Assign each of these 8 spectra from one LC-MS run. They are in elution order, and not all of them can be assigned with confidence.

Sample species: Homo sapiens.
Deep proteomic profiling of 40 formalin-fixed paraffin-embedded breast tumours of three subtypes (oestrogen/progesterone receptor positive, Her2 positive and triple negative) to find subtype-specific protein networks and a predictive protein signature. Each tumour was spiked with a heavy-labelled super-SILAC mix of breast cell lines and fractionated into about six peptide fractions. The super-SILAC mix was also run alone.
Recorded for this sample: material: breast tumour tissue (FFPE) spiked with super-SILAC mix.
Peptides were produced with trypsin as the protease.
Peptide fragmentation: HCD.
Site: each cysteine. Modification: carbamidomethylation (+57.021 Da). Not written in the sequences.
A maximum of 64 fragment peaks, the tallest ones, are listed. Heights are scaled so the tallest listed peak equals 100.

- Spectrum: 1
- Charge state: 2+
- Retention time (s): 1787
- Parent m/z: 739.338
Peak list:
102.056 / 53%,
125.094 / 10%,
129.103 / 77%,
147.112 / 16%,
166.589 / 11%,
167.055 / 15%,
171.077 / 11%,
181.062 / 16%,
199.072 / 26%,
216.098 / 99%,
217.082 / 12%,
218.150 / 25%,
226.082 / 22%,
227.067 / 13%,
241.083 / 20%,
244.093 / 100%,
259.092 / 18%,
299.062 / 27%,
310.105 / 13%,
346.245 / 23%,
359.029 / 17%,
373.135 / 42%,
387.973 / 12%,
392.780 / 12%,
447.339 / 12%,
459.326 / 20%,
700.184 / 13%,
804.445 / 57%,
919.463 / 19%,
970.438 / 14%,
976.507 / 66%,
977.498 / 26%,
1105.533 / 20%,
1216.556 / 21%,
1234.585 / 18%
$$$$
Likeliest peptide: NEEEGN(deam)SEEIKAK, probability 99%
Taxon: Homo sapiens; Order taken from the database: N1-E2, S7-E9
Peak annotations:
b2 244.093
a2 216.098
y1-18 129.103
y9 976.507
y7 804.445
Imm-E 102.056
b3 373.135
internal SE-18 199.072
y2 218.150
y3 346.245
b2-18 226.082
y11-18 1216.556
internal EE-18 241.083
y4 459.326
y10 1105.533
y8 919.463
y11 1234.585
internal EE 259.092
y1 147.112
b2-17 227.067
internal SE 217.082

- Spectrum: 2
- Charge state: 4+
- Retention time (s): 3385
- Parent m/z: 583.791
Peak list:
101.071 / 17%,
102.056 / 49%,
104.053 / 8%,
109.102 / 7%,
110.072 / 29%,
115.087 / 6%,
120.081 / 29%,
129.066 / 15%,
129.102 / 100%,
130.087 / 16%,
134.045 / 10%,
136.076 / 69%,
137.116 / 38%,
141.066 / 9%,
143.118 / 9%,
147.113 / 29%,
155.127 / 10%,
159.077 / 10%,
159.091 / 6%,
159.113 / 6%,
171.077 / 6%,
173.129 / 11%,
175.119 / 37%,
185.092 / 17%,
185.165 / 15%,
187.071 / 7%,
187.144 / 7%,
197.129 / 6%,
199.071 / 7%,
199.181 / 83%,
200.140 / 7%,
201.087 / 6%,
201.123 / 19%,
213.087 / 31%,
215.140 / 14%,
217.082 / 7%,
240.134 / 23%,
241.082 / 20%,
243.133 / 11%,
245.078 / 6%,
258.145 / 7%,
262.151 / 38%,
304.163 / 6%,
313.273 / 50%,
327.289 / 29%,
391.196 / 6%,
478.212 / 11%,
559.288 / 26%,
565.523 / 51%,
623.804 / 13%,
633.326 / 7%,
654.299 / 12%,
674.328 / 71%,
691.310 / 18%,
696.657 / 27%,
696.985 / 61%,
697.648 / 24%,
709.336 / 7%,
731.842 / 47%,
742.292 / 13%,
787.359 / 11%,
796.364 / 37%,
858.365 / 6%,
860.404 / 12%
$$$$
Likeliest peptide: LIQEEKEN(deam)TEQRAEEIESR, probability 99%
Taxon: Homo sapiens; Order taken from the database: L1-E5, Q11-E14, E15-I16
Peak annotations:
a2 199.181
y11(2+) 674.328
Imm-E 102.056
y12(2+) 731.842
y2 262.151
y1 175.119
y13(2+) 796.364
y9(2+) 559.288
Imm-Q 101.071
y10(2+) 623.804
y14(2+) 860.404
y13-18(2+) 787.359
y5 633.326
y3 391.196

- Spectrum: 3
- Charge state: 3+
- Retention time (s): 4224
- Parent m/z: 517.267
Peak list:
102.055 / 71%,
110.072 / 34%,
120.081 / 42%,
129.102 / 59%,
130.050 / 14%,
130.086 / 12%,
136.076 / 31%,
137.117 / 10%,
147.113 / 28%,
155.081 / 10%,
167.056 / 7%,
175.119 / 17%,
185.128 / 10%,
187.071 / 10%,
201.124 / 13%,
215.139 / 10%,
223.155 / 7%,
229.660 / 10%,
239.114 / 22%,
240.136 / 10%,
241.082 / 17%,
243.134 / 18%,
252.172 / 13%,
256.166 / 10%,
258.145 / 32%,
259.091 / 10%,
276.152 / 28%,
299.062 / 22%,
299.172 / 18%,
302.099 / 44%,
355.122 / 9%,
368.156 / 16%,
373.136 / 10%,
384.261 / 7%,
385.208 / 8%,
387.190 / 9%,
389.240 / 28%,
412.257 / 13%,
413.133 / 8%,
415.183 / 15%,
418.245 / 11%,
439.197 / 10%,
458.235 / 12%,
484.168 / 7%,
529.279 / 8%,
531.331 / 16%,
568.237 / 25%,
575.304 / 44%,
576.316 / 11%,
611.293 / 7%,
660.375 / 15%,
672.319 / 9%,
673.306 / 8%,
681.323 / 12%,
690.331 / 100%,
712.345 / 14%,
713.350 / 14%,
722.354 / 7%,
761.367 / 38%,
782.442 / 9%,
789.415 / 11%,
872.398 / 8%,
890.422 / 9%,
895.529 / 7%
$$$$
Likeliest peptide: FKAALEEAN(deam)GEIEK, probability 99%
Taxon: Homo sapiens; Order taken from the database: F1-A4, G10-E11
Peak annotations:
y6 690.331
Imm-E 102.055
y1-18 129.102
internal N(deam)GE 302.099
y5 575.304
Imm-F 120.081
y7 761.367
y2-18 258.145
y1 147.113
y3 389.240
y2 276.152
b5 531.331
internal N(deam)GEI 415.183
b6 660.375
y1-17 130.086
b7 789.415
b4 418.245
internal AAL 256.166
internal EAN(deam)G 373.136
y6-18 672.319
y8-18 872.398
y6-17 673.306
internal AALE 385.208
internal KAAL 384.261

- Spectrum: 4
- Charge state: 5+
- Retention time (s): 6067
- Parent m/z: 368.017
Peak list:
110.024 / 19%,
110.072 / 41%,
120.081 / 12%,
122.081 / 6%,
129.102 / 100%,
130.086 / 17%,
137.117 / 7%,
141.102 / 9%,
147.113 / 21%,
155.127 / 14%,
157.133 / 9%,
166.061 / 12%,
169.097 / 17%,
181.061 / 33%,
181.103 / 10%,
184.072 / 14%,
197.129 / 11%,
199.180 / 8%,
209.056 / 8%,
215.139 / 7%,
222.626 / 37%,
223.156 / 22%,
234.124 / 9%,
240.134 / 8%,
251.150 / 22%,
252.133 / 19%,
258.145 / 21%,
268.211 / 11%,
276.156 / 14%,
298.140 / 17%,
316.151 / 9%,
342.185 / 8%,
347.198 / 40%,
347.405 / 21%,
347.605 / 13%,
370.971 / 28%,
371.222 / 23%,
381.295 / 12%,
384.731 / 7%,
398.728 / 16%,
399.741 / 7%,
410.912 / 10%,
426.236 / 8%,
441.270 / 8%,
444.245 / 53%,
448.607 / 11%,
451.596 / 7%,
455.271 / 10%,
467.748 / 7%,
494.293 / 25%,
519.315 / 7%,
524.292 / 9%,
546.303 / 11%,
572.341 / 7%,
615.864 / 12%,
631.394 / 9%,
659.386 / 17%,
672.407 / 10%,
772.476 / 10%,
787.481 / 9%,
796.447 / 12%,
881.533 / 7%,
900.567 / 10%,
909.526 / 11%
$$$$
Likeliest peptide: NGAIHIFREIIKPAEK, probability 99%
Taxon: Homo sapiens; Order taken from the database: N1-I4, F7-I11, P13-A14
Peak annotations:
y1-18 129.102
y4 444.245
Imm-H 110.072
y4(2+) 222.626
y12(3+) 494.293
y1 147.113
y2-18 258.145
y1-17 130.086
internal PAE 298.140
y2 276.156
Imm-F 120.081
y10(2+) 615.864
internal IFRE 546.303
y11(3+) 448.607
y11(2+) 672.407
y10(3+) 410.912
y8-18(2+) 455.271
y4-18 426.236
y5 572.341

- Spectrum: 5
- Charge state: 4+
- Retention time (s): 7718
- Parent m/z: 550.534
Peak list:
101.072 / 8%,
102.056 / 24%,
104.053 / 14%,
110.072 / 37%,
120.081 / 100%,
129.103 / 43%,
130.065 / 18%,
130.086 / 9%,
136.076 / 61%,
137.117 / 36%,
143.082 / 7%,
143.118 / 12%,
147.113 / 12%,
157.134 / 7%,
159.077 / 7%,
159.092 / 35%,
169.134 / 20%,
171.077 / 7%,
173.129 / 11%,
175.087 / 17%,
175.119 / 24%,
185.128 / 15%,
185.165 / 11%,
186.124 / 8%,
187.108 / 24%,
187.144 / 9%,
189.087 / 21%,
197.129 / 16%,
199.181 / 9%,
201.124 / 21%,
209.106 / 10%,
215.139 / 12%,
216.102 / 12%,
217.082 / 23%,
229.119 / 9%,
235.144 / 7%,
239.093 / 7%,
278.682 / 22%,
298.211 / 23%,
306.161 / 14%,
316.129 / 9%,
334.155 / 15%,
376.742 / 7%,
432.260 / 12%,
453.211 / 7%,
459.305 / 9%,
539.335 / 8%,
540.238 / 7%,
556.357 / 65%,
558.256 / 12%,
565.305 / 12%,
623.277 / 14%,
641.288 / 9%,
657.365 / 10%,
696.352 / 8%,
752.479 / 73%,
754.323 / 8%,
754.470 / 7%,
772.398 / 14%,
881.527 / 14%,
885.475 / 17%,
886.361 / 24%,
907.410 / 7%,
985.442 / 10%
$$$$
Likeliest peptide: DVTHSTMNVFWEPVPGKVR, probability 99%
Taxon: Homo sapiens; Order taken from the database: D1-H4, M7-N8, F10-W11, P13-V14, G16-V18
Peak annotations:
Imm-F 120.081
y7 752.479
y5 556.357
Imm-H 110.072
Imm-W 159.092
Imm-E 102.056
y1 175.119
a2 187.108
y5(2+) 278.682
internal ST 189.087
internal VT 201.124
internal PV-28 169.134
internal PV 197.129
internal FW 334.155
b6-18 623.277
Imm-M 104.053
internal FW-28 306.161
y8 881.527
y8-18(2+) 432.260
internal VT-28 173.129
b9 985.442
y11(2+) 657.365
y4 459.305
internal WE 316.129
b6 641.288
b7-18 754.323
y5(3+) 186.124
y5-17 539.335
b4 453.211
internal ST-18 171.077
y7(2+) 376.742
b5 540.238

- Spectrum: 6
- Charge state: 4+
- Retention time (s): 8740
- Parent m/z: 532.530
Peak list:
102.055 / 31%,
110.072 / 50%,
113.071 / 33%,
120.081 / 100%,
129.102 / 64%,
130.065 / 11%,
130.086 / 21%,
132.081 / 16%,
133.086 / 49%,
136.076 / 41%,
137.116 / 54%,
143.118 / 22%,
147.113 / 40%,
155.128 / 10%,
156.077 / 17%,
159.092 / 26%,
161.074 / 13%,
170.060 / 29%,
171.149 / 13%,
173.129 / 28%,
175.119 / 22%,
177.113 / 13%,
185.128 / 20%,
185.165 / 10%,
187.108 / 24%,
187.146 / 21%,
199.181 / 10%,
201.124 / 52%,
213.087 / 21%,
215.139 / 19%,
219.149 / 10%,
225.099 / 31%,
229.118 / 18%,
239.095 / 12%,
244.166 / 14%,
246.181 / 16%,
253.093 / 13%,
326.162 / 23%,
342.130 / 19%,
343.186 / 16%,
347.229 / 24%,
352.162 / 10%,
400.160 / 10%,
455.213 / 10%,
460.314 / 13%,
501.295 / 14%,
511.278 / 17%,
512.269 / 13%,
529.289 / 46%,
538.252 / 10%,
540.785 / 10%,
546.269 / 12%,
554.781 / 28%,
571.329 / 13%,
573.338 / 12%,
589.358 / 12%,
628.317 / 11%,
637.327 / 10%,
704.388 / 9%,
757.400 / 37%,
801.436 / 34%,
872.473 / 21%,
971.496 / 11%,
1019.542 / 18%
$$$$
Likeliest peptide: WRVSLDVN(deam)HFAPDELTVK, probability 99%
Taxon: Homo sapiens; Order taken from the database: W1-R2, V3-S4, L5-D6, V7-N8
Peak annotations:
Imm-F 120.081
y1-18 129.102
internal SL 201.124
Imm-H 110.072
b4 529.289
y1 147.113
b6 757.400
y7 801.436
Imm-E 102.055
internal N(deam)H-28 225.099
internal SL-28 173.129
b9(2+) 554.781
Imm-W 159.092
internal VS 187.108
y3 347.229
b2-17 326.162
internal PD 213.087
y8 872.473
internal LT-28 187.146
y1-17 130.086
internal PDE 342.130
internal LT 215.139
y9 1019.542
internal LD 229.118
b4-18 511.278
y2 246.181
b2 343.186
a4 501.295
internal N(deam)H 253.093
y4 460.314
y5 589.358
b9-17(2+) 546.269
b10(2+) 628.317
b8 971.496
internal N(deam)HF 400.160
internal PDEL 455.213
internal VN(deam)H 352.162
y6 704.388

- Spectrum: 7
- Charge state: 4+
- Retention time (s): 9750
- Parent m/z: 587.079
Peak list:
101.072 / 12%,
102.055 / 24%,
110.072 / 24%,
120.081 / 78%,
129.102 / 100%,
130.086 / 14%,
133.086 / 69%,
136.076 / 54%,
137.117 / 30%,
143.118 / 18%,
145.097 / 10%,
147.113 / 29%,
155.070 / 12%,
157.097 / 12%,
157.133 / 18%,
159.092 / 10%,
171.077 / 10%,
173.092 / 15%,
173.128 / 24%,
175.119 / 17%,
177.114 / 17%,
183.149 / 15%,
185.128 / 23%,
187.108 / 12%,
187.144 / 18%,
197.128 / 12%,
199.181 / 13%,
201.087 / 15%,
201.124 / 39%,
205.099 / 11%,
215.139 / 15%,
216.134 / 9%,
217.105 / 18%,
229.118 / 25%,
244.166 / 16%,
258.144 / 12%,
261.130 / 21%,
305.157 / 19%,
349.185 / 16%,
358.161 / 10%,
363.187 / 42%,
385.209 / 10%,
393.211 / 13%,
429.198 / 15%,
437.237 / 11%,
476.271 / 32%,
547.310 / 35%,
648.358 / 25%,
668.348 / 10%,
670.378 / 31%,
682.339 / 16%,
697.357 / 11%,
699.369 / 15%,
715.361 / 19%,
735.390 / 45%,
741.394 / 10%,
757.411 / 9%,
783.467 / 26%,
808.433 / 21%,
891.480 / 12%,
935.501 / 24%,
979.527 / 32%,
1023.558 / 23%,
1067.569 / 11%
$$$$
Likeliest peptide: LKDLEALLN(deam)SKEAALSTALSEK, probability 80%; LKDLEALLNSKEAALSTALSEK at M+1, probability 5%
Taxon: Homo sapiens
Peak annotations (best match):
y1-18 129.102
y7 735.390
y3 363.187
y5 547.310
y4 476.271
b6 670.378
y1 147.113
b7 783.467
y6 648.358
Imm-E 102.055
internal DLEA 429.198
y3-18(2+) 173.092
y1-17 130.086
b17-17(2+) 891.480
y2-18 258.144
internal DLE 358.161
internal EAAL 385.209

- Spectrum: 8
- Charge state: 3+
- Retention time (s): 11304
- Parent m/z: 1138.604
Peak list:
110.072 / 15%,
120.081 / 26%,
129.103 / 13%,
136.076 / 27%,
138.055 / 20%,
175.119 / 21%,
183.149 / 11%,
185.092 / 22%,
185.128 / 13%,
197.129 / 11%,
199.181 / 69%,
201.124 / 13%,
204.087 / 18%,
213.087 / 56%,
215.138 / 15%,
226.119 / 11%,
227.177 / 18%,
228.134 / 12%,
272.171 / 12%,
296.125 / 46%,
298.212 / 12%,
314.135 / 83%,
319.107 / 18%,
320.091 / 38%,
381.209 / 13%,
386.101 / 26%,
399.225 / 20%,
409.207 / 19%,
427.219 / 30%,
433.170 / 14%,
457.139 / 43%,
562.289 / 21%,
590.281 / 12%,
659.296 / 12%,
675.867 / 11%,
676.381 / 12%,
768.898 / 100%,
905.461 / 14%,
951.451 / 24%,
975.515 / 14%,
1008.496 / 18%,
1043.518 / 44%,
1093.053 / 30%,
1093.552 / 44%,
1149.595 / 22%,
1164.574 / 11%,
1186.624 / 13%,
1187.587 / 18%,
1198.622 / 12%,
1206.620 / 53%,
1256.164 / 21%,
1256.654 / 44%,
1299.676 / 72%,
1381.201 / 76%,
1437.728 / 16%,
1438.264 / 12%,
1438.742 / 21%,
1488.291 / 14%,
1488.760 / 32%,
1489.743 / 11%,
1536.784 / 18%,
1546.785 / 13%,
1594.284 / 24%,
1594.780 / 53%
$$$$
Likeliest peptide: LIPDTLYSVNLVALYSDGEGNPSPAQGRTLPR, probability 90%
Taxon: Homo sapiens; Order taken from the database: P3-T5, A13-L14, Y15-D17, G18-E19, G20-L30
Peak annotations:
y15(2+) 768.898
internal PDT 314.135
y26(2+) 1381.201
y25(2+) 1299.676
a2 199.181
internal PD 213.087
y23(2+) 1206.620
y30(2+) isotope 1594.780
internal PDT-18 296.125
y21(2+) isotope 1093.552
y20(2+) 1043.518
y21(2+) 1093.053
internal IPDT 427.219
Imm-Y 136.076
y18(2+) 951.451
y30(2+) 1594.284
internal PS 185.092
y22(2+) 1149.595
y24(2+) 1256.164
y1 175.119
b2 227.177
y15 1536.784
y27(2+) 1437.728
internal TL 215.138
internal AL 185.128
internal NL 228.134
y2 272.171
internal PDTLY 590.281
internal TL-18 197.129
y13(2+) 675.867